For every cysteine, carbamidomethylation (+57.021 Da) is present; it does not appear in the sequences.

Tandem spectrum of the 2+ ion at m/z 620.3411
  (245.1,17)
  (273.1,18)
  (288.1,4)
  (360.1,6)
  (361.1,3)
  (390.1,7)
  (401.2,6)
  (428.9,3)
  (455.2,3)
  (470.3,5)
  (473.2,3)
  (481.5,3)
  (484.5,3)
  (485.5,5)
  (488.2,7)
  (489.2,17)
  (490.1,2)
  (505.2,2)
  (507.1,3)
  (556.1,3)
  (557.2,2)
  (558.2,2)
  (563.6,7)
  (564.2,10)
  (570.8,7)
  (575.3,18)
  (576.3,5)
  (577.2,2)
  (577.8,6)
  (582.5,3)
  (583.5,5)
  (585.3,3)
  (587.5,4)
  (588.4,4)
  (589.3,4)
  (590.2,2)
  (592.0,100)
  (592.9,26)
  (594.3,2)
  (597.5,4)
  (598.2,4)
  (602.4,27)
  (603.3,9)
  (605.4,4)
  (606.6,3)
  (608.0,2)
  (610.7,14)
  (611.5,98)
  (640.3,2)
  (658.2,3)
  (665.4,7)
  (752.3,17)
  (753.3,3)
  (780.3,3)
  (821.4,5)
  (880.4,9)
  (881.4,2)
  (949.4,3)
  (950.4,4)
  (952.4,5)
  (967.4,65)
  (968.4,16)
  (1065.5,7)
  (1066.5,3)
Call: [+26.0157]-VFSQSTYLIR (0.40)
Precursor neutral mass: 1238.668 Da
Interpreted peaks:
ion	m/z
y2	288.1
y3	401.2
y4	564.2
y5	665.4
y6	752.3
y7	880.4
y8	967.4
b2	273.1
b3	360.1
b4	488.2
b5	575.3
b8	952.4
b9	1065.5
y8-H2O	949.4
y8-NH3	950.4
b4-H2O	470.3
b6-H2O	658.2
b7-H2O	821.4
a2	245.1
precursor-H2O^2	611.5
b5+i	576.3
y6+i	753.3
y7+i	881.4
y8+i	968.4
b9+i	1066.5

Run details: Sample conditions: run type: standard; material: synthetic tryptic peptide pool. The measurements used Orbitrap Fusion ETD as the mass spectrometer and CID for fragmentation. Expect fragment mass errors of up to 0.5 m/z. Material: synthetic peptides.